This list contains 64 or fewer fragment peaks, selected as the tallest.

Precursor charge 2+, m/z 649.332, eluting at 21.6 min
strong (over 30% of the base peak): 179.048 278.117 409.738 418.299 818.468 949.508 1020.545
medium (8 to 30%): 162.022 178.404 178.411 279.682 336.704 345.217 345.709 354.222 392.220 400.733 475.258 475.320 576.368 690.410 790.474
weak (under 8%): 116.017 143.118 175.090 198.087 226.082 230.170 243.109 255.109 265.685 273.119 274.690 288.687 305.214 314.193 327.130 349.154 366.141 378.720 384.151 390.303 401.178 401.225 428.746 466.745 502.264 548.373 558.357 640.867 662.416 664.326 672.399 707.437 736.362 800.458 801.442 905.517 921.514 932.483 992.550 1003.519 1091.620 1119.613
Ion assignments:
mz,ion
179.048,y1 +C[Carbamidomethyl]
278.117,y2 +V
349.154,y3 +A
418.299,b1 +[TMTpro]-I
475.320,b2 +G
576.368,b3 +T
690.410,b4 +N
818.468,b5 +Q
949.508,b6 +M
1020.545,b7 +A
1119.613,b8 +V
558.357,b3-H2O
672.399,b4-H2O
800.458,b5-H2O
801.442,b5-NH3
932.483,b6-NH3
1003.519,b7-NH3
390.303,a1
548.373,a3
662.416,a4
790.474,a5
921.514,a6
992.550,a7
1091.620,a8
243.109,int NQ
255.109,int GTN-H2O
273.119,int GTN
401.178,int GTNQ
305.214,tag ion
Top candidate: [TMTpro]-IGTNQMAVC[Carbamidomethyl] [very high]
Backbone bonds with an ion: 8 of 8 | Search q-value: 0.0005 | Organism: Homo sapiens | Observed mass: 1296.649 Da | Peptide ends: one end was not made by the enzyme

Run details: This sample is of Homo sapiens origin. The digestion used trypsin. Fragmentation was carried out by HCD, with Orbitrap Fusion Lumos as the instrument.